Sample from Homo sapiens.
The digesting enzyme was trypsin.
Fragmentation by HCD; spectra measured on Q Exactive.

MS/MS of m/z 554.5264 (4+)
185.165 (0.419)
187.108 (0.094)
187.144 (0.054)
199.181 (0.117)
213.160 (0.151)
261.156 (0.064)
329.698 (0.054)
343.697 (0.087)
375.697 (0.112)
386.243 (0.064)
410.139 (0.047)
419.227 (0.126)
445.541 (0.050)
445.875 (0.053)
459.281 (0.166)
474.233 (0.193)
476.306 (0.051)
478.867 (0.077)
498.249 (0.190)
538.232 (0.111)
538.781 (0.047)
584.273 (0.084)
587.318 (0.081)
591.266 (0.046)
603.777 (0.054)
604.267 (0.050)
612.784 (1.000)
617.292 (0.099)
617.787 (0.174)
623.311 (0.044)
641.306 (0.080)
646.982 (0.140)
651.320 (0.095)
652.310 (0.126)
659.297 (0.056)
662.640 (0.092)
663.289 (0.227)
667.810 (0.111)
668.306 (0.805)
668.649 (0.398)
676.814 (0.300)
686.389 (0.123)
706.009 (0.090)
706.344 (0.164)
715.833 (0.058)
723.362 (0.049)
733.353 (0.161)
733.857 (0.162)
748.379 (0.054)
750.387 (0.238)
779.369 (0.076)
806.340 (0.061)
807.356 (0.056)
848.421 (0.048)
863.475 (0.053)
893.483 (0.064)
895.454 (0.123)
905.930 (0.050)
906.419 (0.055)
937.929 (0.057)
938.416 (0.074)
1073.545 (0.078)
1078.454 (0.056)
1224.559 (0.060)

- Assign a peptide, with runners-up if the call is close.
  VIKDFM[Oxidation]IQGGDFTRGDGTGGK
Confidence: very high

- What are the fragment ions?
  a2 = 185.17; y2-NH3 = 187.11; b2 = 213.16; y3 = 261.16; b6 2+ = 375.70; int(DFM[Oxidation]) = 410.14; y5 = 419.23; y10 2+ = 498.25; int(KDFM[Oxidation]) = 538.23; y12 2+ = 584.27; y13-H2O 2+ = 603.78; y13-NH3 2+ = 604.27; y13 2+ = 612.78; b18 3+ = 652.31; y14-H2O 2+ = 667.81; y14 2+ = 676.81; b6-CH4SO = 686.39; y20 3+ = 706.01; y20 3+ 13C = 706.34; y15 2+ = 733.35; y15 2+ 13C = 733.86; b6 = 750.39; y9 = 848.42; b7 = 863.48; y18 2+ = 937.93; y13 = 1224.56

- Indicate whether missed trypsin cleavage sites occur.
  Cleavage did not occur after K3 and R14; the total is 2.